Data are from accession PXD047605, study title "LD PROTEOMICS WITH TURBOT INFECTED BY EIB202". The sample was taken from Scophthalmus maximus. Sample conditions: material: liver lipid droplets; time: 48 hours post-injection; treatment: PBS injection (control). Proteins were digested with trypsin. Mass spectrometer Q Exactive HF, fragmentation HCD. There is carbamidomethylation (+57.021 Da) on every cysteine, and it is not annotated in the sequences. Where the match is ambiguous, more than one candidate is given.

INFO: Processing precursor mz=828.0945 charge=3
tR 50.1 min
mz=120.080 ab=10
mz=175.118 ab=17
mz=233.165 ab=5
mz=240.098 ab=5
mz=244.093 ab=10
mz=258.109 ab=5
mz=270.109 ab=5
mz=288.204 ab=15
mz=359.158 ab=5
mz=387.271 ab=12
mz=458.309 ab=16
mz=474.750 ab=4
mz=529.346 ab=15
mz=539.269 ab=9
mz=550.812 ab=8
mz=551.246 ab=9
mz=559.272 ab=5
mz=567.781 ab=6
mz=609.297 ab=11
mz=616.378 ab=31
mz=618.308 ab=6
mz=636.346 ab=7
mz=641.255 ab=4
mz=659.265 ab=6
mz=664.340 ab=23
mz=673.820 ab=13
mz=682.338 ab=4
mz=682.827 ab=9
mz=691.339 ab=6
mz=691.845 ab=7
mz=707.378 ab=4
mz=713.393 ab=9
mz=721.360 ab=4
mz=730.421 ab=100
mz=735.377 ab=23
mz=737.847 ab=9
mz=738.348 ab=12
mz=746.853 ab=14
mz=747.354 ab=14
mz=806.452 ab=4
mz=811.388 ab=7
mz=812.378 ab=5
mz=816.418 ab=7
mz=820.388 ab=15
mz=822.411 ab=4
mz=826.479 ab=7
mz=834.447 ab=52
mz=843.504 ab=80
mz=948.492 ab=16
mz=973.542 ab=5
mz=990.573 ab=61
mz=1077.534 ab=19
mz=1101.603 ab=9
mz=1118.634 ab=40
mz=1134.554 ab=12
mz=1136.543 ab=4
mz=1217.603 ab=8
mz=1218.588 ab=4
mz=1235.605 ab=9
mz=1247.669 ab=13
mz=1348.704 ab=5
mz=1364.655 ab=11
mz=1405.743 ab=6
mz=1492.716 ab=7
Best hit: LGEHNIAVNEGTEQFINSAAVIR (75%)
Assignments:
m/z 120.080: immonium F
m/z 175.118: y1+
m/z 240.098: int(EQ-H2O)
m/z 244.093: int(NE)
m/z 258.109: int(EQ)
m/z 288.204: y2+
m/z 359.158: int(TEQ)
m/z 387.271: y3+
m/z 458.309: y4+
m/z 474.750: b9++
m/z 529.346: y5+
m/z 539.269: b10++
m/z 550.812: y10-H2O++
m/z 559.272: b11-NH3++
m/z 567.781: b11++
m/z 609.297: b12-H2O++
m/z 616.378: y6+
m/z 618.308: b12++
m/z 636.346: a6+
m/z 664.340: b6+
m/z 673.820: b13-H2O++
m/z 682.827: b13++
m/z 713.393: y7-NH3+
m/z 730.421: y7+
m/z 735.377: b7+
m/z 737.847: b14-H2O++
m/z 738.348: b14-NH3++
m/z 746.853: b14++
m/z 747.354: b14++ iso1
m/z 806.452: a8+
m/z 811.388: b15-H2O++
m/z 820.388: b15++
m/z 822.411: parent-NH3+++
m/z 826.479: y8-NH3+
m/z 834.447: b8+
m/z 843.504: y8+
m/z 948.492: b9+
m/z 973.542: y9-NH3+
m/z 990.573: y9+
m/z 1077.534: b10+
m/z 1101.603: y10-NH3+
m/z 1118.634: y10+
m/z 1134.554: b11+
m/z 1217.603: b12-H2O+
m/z 1218.588: b12-NH3+
m/z 1235.605: b12+
m/z 1247.669: y11+
m/z 1364.655: b13+
m/z 1405.743: y13+
m/z 1492.716: b14+